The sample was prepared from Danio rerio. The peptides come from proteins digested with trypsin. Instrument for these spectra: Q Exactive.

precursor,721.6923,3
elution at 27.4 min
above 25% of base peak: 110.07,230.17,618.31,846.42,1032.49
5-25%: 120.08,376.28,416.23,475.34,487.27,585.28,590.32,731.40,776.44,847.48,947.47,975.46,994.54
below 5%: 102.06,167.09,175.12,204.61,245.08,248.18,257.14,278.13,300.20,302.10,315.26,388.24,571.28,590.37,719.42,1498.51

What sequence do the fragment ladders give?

The precursor at m/z 721.6923 with charge 3+ has a neutral mass of 2162.055 Da.

y series, reading in from the C-terminus, initial value water plus a proton (19.018):
y1 376.28: +357.26 = K(+229.16)
y2 475.34: +99.06 = V
y3 590.37: +115.03 = D
y4 719.42: +129.05 = E
y5 776.44: +57.02 = G
y7 994.54: +218.10 = a gap that could be A + F
Between the last y ion and the whole peptide (MH+): 1168.52 = an unread stretch

The b ions, taken from the N-terminus, build up from a proton (1.007):
b(n) 416.23: +415.22 = a gap that could be W, or A + D, or E + G, after taking off the terminal +229.16
b(n) 487.27: +71.04 = A
b(n) 618.31: +131.04 = M
b(n) 731.40: +113.09 = L/I
b(n) 846.42: +115.02 = D
b(n) 975.46: +129.04 = E
b(n) 1032.49: +57.03 = G

Joining the ladders at b 1032.49 and y 994.54: 137.04 = H

Reading, N- to C-terminus: [415.22 Da]AMLDEGH[218.10 Da]GEDVK(+229.16) (unresolved stretches are given as masses). Any L could be I.

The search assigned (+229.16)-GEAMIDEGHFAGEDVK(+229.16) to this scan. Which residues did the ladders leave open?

(+229.16)-GE weighs 415.227, for the gap of 415.22.
FA weighs 218.106, for the gap of 218.10.
Calculated mass 2162.072 Da; observed 2162.055 Da.

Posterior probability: 99%
Ion assignments: H immonium (110.07); b8 (1032.49); b6 (846.42); b4 (618.31); cleaved tag (230.17); y2 (475.34); y5 (776.44); y1 (376.28); b5 (731.40); b7 (975.46); b2 (416.23); b3 (487.27); y7 (994.54); b9(2+) (585.28); a7 (947.47); a4 (590.32); F immonium (120.08); a2 (388.24); y3 (590.37); E immonium (102.06); y4 (719.42); internal DE (245.08); internal DEG (302.10)